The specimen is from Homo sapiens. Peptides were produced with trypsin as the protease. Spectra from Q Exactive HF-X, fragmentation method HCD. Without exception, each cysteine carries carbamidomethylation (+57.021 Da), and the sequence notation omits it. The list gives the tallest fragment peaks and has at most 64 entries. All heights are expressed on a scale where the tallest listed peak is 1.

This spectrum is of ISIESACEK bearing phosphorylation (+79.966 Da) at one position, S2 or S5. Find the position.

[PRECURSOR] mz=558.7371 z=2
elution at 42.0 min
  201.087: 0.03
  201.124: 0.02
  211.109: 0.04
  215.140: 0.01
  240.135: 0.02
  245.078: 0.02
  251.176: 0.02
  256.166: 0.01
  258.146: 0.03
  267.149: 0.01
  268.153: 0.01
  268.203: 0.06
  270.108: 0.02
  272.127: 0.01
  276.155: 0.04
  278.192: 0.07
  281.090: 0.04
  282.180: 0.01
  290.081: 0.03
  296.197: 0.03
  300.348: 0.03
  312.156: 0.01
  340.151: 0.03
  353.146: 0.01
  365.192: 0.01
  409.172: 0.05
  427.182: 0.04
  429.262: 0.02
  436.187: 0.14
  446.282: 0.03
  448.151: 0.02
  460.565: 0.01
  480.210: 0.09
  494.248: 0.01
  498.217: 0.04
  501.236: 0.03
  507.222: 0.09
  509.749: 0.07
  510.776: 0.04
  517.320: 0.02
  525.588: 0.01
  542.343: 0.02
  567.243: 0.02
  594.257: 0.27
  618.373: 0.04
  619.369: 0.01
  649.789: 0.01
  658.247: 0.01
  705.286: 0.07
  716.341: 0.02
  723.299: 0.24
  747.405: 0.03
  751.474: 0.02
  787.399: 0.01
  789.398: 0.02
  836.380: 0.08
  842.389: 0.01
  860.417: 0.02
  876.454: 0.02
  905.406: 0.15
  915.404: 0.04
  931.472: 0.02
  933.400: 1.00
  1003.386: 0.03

The site of modification is S2; the peptide is IS(ph)IESACEK. When tested against y5 at 594.257, y6 at 723.299 and y7 at 836.380, the placement at S2 holds and the placement at S5 does not.

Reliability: 0.99
Ions assigned:
258.146: y2-H2O
276.155: y2
281.090: b2
296.197: b3-H3PO4
353.146: y6-H2O++
436.187: y3
448.151: ESAC internal
507.222: y4
509.749: precursor-H3PO4++
594.257: y5
705.286: y6-H2O
723.299: y6
836.380: y7
905.406: y8-H3PO4
1003.386: y8